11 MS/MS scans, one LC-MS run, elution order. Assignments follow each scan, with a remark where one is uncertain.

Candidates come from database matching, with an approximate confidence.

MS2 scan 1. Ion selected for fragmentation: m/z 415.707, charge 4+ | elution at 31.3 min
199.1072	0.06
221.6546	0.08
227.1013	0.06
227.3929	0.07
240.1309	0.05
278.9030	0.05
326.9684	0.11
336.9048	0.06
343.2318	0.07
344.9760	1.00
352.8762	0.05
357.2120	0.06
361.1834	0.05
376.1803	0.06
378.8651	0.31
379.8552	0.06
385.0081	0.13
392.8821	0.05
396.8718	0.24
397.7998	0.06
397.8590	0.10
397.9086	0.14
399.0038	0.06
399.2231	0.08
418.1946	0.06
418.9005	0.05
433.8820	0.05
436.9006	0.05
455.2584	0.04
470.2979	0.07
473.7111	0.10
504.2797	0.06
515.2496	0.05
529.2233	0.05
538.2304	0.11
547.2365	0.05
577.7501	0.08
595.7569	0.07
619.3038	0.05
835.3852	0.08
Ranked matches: {"VKELPEEDTDKNDK": 0.99}
Peak assignments:
* 538.2304 = y9-H2O++
* 473.7111 = y8-H2O++
* 835.3852 = y7+
* 470.2979 = b4+
* 595.7569 = y10++
* 418.1946 = y7++
* 376.1803 = y3+
* 357.2120 = b3+
* 504.2797 = y4+
* 619.3038 = y5+
* 547.2365 = y9++

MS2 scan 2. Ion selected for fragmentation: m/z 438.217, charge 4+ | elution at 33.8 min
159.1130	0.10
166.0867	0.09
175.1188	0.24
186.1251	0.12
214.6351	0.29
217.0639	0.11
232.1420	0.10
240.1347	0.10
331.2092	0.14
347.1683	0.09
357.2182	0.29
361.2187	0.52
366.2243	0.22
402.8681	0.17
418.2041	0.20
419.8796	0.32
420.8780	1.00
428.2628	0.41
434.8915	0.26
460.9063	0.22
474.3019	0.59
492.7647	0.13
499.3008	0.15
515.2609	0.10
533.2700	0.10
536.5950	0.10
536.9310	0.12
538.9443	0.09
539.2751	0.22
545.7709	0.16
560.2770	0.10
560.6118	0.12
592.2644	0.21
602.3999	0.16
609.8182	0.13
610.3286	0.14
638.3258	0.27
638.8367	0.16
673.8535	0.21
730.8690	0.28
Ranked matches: {"AAM[Oxidation]NAGKEDDEKISVR": 0.99}
Peak assignments:
* 474.3019 = y4+
* 361.2187 = y3+
* 357.2182 = y6-H2O++
* 730.8690 = y13++
* 638.3258 = y11++
* 175.1188 = y1+
* 366.2243 = y6++
* 673.8535 = y12++
* 545.7709 = y9++
* 602.3999 = y5+
* 609.8182 = y10++
* 560.6118 = y15+++ isotope
* 536.9310 = y14+++ isotope
* 560.2770 = y15+++
* 536.5950 = y14+++

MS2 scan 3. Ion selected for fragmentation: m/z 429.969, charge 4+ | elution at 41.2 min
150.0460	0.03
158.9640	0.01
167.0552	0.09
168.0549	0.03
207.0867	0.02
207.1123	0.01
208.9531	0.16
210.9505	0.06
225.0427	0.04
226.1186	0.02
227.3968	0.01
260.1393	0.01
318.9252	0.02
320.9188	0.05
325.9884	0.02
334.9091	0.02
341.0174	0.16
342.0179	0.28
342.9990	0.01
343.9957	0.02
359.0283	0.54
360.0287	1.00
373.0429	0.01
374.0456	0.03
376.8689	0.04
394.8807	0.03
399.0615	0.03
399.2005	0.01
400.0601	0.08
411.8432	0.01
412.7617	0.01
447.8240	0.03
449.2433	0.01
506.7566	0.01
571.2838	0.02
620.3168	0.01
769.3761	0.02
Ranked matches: {"DKYANLDKEQLHDK": 0.90}
Peak assignments:
* 226.1186 = b2-H2O+
* 769.3761 = y6+
* 399.2005 = y3+
* 506.7566 = y8++
* 449.2433 = y7++
* 620.3168 = y10++

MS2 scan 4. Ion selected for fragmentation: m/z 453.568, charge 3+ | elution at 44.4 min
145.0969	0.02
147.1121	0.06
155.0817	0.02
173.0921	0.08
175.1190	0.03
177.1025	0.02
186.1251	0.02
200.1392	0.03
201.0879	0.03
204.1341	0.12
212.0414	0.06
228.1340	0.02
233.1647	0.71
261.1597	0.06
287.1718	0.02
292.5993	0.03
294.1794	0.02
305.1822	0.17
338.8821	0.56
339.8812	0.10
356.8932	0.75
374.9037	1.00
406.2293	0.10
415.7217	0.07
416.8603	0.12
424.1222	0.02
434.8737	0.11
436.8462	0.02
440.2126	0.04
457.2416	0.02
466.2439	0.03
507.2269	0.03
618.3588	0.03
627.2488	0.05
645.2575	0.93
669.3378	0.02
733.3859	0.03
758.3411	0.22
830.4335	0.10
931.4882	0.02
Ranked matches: {"AENLTPDEVSKR": 0.90}
Peak assignments:
* 830.4335 = y7+
* 173.0921 = a2+
* 415.7217 = y7++
* 201.0879 = b2+
* 733.3859 = y6+
* 618.3588 = y5+
* 466.2439 = y8++
* 175.1190 = y1+
* 931.4882 = y8+
* 457.2416 = y8-H2O++

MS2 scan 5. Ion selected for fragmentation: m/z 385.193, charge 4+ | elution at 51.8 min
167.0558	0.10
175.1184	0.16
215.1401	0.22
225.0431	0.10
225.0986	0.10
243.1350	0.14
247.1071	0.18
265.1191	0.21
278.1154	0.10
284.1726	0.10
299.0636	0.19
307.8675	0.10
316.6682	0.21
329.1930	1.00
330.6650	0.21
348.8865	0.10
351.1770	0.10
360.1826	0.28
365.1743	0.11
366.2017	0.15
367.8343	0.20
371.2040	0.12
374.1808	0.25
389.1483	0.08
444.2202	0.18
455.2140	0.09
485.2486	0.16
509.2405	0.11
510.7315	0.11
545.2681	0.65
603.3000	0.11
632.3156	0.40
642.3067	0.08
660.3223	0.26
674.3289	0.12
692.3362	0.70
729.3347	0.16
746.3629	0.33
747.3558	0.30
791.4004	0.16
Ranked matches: {"SGSAHLGHVFTDGPR": 0.90}
Peak assignments:
* 329.1930 = y3+
* 692.3362 = y6+
* 545.2681 = y5+
* 747.3558 = b8+
* 374.1808 = b8++
* 444.2202 = y4+
* 729.3347 = b8-H2O+
* 485.2486 = HVFT internal
* 791.4004 = y7+
* 175.1184 = y1+
* 674.3289 = y6-H2O+
* 365.1743 = b8-H2O++
* 455.2140 = b14+++

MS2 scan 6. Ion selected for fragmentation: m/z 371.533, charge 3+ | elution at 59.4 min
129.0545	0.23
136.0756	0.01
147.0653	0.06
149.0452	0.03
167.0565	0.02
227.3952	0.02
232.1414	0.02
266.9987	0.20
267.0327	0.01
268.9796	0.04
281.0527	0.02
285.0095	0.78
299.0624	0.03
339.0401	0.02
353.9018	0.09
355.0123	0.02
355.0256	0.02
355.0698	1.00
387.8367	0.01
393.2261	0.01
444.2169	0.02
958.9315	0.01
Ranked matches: {"AHIAYIPDGR": 0.90}
Peak assignments:
* 232.1414 = y2+
* 444.2169 = y4+
* 393.2261 = b4+
* 136.0756 = immonium Y

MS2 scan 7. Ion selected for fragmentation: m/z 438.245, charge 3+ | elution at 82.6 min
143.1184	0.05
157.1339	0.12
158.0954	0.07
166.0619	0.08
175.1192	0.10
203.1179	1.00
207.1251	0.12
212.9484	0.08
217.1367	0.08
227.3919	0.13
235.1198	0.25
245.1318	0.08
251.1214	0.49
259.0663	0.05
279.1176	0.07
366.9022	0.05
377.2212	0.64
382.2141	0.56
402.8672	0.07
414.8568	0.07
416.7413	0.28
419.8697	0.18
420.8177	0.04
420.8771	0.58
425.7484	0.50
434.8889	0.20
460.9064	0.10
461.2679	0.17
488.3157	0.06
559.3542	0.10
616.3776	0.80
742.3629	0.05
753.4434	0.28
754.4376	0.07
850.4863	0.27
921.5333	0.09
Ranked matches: {"FMLAPHGALVTR": 0.99}
Peak assignments:
* 616.3776 = y6+
* 377.2212 = y7++
* 425.7484 = y8++
* 251.1214 = a2+
* 753.4434 = y7+
* 416.7413 = y8-H2O++
* 850.4863 = y8+
* 235.1198 = PH internal
* 461.2679 = y9++
* 207.1251 = PH-CO internal
* 559.3542 = y5+
* 175.1192 = y1+
* 921.5333 = y9+
* 245.1318 = ML internal
* 217.1367 = ML-CO internal
* 158.0954 = y1-NH3+
* 279.1176 = b2+
* 488.3157 = y4+

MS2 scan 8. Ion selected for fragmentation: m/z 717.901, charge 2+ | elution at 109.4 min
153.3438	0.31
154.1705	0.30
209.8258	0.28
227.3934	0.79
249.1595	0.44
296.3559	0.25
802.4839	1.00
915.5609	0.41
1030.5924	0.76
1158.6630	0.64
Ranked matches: {"IYQDITSVINLR": 0.90}
Peak assignments:
* 802.4839 = y7+
* 1030.5924 = y9+
* 1158.6630 = y10+
* 249.1595 = a2+
* 915.5609 = y8+

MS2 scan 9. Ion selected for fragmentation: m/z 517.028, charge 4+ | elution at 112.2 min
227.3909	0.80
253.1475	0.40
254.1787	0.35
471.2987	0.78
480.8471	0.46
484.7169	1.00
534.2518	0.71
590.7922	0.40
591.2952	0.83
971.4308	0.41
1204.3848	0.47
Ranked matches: {"MRDEALDHVLLFGPPGLGK": 0.60, "anything else": 0.40}
Peak assignments:
* 484.7169 = b8++
* 471.2987 = y5+
* 534.2518 = b9++
* 590.7922 = b10++

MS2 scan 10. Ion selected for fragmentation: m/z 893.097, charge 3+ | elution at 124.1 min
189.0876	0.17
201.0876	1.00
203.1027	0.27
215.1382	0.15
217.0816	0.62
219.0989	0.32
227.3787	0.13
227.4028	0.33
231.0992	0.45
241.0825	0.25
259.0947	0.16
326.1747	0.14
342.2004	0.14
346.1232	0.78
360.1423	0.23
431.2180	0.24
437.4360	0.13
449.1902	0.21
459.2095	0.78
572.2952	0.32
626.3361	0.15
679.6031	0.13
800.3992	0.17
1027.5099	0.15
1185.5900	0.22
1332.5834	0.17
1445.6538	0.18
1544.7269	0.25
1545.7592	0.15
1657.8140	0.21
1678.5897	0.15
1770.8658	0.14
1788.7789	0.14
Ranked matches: {"SEEIIVEMTELDDQDRVLITEEA": 0.90}
Peak assignments:
* 201.0876 = y2-H2O+
* 459.2095 = b4+
* 346.1232 = b3+
* 217.0816 = b2+
* 231.0992 = TE internal
* 219.0989 = y2+
* 572.2952 = b5+
* 203.1027 = TE-CO internal
* 241.0825 = EE-H2O internal
* 431.2180 = a4+
* 360.1423 = TEE internal
* 449.1902 = y4+
* 800.3992 = b7+
* 189.0876 = a2+
* 259.0947 = EE internal
* 215.1382 = IT internal
* 342.2004 = IVE internal

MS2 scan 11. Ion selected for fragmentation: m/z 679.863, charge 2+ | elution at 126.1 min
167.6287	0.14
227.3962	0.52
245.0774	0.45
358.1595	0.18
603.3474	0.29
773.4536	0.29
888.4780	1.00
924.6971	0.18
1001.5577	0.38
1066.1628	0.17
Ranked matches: {"EDIIDAVVESLR": 0.90}
Peak assignments:
* 888.4780 = y8+
* 245.0774 = b2+
* 1001.5577 = y9+
* 773.4536 = y7+
* 603.3474 = y5+
* 358.1595 = b3+

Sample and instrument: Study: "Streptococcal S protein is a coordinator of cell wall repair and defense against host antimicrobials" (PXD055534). The analysed material came from Streptococcus pneumoniae D39. Recorded for this sample: strain: D39; material: cell lysate; medium: C+Y medium; time: exponential phase (OD600 0.2); extract: GFP-Trap pull-down. The peptides result from digestion with trypsin. Instrument | Orbitrap Exploris 480.